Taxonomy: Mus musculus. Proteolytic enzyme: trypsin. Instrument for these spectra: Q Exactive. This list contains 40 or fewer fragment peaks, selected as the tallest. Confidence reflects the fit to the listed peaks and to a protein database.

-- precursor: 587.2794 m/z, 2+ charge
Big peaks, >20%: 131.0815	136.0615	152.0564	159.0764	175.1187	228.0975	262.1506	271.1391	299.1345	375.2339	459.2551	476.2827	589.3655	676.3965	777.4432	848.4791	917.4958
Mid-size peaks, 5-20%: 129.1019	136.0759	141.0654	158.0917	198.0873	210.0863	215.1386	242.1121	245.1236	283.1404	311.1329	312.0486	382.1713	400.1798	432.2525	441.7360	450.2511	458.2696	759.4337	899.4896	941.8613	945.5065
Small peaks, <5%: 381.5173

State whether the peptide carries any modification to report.
Yes. Modification(s): phosphorylation on S3.

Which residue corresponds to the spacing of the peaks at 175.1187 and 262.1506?
With a residue mass of 87.0320, serine (S) matches the gap of 87.0319.

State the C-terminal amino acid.
The residue is arginine (R).

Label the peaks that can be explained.
175.1187 (y1 +R) | 262.1506 (y2 +S) | 375.2339 (y3 +L) | 476.2827 (y4 +T) | 589.3655 (y5 +L) | 676.3965 (y6 +S) | 777.4432 (y7 +T) | 848.4791 (y8 +A) | 159.0764 (b2 +SA) | 158.0917 (y1-NH3) | 245.1236 (y2-NH3) | 458.2696 (y4-H2O) | 459.2551 (y4-NH3) | 759.4337 (y7-H2O) | 917.4958 (y9-H3PO4) | 141.0654 (b2-H2O) | 228.0975 (b3-H3PO4) | 299.1345 (b4-H3PO4) | 400.1798 (b5-H3PO4) | 131.0815 (a2) | 215.1386 (internal LT)

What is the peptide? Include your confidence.
SAS[Phospho]ATSLTLSR
Reliability: very high, 99%

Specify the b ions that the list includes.
b2.

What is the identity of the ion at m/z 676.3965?
The m/z 676.3965 peak is y6, meaning the last 6 residues (SLTLSR), charge 1+.

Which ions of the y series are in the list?
y1, y2, y3, y4, y5, y6, y7 and y8.

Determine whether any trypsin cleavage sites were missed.
There are none.